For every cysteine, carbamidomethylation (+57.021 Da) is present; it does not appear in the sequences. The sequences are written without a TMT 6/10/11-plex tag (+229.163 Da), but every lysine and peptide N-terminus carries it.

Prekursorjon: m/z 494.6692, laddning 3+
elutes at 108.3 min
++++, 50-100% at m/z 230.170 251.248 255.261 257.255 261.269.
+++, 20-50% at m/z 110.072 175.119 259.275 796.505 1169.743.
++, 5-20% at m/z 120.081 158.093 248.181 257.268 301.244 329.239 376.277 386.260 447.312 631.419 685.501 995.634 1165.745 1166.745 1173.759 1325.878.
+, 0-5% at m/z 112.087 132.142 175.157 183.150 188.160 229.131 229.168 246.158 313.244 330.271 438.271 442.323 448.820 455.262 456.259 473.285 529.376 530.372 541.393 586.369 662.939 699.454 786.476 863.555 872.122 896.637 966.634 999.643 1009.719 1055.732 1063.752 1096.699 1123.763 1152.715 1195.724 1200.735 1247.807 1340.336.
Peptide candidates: {"VKPLLNIAR": "90%"}
Modified residues: only the fixed ones
Formula: C63[13C]8H126N16[15N]2O15
Precursor error: -0.1 ppm
Backbone bonds with an ion: 8 of 8
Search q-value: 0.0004
Stretches of unproven order: none
Annotation:
- y1, 175.119
- y2, 246.158
- y4, 473.285
- y5, 586.369
- y6, 699.454
- y7, 796.505
- b1, 329.239
- b4, 896.637
- b4^2, 448.820
- b5, 1009.719
- b6, 1123.763
- y1-17, 158.093
- y2-17, 229.131
- y4-17, 456.259
- a1, 301.244
- Imm-R-17, 112.087
- cleaved tag, 230.170

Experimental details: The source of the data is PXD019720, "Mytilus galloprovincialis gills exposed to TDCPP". organism=Mytilus galloprovincialis. Peptides were produced with trypsin as the protease. Mass spectrometer used: LTQ Orbitrap Elite.